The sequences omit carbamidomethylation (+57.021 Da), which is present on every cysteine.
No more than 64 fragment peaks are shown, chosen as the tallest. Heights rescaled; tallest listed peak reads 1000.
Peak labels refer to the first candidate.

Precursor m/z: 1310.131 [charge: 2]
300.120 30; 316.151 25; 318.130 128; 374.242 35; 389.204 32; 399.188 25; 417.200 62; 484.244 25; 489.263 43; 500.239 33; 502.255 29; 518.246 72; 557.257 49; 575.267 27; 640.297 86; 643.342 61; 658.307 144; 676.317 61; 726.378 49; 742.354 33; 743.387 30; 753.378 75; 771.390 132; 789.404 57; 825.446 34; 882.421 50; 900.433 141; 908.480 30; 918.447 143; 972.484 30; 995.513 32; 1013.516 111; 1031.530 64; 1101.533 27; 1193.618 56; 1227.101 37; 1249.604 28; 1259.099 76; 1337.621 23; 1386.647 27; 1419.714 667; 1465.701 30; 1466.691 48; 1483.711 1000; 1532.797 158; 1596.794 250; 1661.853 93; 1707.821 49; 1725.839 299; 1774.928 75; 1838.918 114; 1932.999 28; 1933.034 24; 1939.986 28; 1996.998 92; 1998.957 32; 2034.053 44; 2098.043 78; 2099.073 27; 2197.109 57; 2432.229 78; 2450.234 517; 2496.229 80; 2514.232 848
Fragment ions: none
Candidate sequences: no peptide assigned
Precursor neutral mass: 2618.247 Da

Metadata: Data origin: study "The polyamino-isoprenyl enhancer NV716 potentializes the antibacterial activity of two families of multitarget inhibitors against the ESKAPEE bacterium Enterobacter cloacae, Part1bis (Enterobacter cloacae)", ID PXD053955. Material from Enterobacter cloacae was analysed. The sample: strain: ATCC 23355; material: cell lysate; extract: streptavidin enrichment of click-labelled proteins. Proteins were digested with trypsin. The mass spectrometer used for acquisition was Q Exactive Plus. Note that fragments of known charge are reported as if singly charged.